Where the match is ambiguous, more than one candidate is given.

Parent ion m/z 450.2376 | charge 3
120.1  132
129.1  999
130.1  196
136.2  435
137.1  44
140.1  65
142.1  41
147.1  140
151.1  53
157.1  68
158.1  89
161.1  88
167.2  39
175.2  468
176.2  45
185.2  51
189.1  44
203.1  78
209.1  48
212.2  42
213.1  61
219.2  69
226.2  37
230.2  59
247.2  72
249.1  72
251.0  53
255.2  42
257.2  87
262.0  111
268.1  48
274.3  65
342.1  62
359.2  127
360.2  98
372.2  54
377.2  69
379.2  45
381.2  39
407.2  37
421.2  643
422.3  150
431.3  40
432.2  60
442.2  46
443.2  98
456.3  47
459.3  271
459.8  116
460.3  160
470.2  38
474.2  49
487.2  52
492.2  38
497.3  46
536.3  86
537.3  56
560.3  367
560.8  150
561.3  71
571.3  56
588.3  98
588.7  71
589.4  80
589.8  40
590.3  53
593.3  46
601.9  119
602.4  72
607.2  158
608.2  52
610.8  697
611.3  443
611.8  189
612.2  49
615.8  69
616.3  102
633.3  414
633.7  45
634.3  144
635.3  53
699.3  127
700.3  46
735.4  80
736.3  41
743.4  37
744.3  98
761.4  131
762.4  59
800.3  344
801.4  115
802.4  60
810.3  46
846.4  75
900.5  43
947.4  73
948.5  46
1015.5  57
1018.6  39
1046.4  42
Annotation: 610.8: y10++ | 421.2: y3 | 175.2: y1 | 633.3: y5 | 560.3: y9++ | 459.3: y7++ | 422.3: y3 M+1 | 120.1: imm. F | 761.4: y6 | 601.9: y10-H2O++ | 616.3: y5-NH3 | 588.3: b5 | 744.3: y6-NH3 | 158.1: y1-NH3 | 257.2: y2-NH3 | 536.3: y4 | 274.3: y2 | 432.2: b4 | 230.2: b2 | 762.4: y6 M+1 | 381.2: y6++
Candidate sequences:
* KTSDRQPDFVR (firm)
Modified residues: none; Calculated monoisotopic mass: 1347.6895 Da; Intensity explained: 36%; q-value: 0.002; From protein: 38 kDa RNA-binding protein (RB38, Q6EMK7); Taxon: Chlamydomonas reinhardtii; Neutral mass: 1347.691 Da; Order taken from the database: S3-D4

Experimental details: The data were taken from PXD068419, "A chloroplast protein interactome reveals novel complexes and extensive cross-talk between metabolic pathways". The sample comes from Chlamydomonas reinhardtii. Sample conditions: material: cells; genotype: expressing Venus-3xFLAG-tagged chloroplast protein; treatment: anti-FLAG affinity purification; medium: TP medium, air bubbling, 150 umol photons m-2 s-1 light; extract: FLAG pull-down eluate, in-gel tryptic digest. The digestion used trypsin. Instrument used: Orbitrap Fusion Lumos. Expect fragment mass errors of up to 0.5 m/z.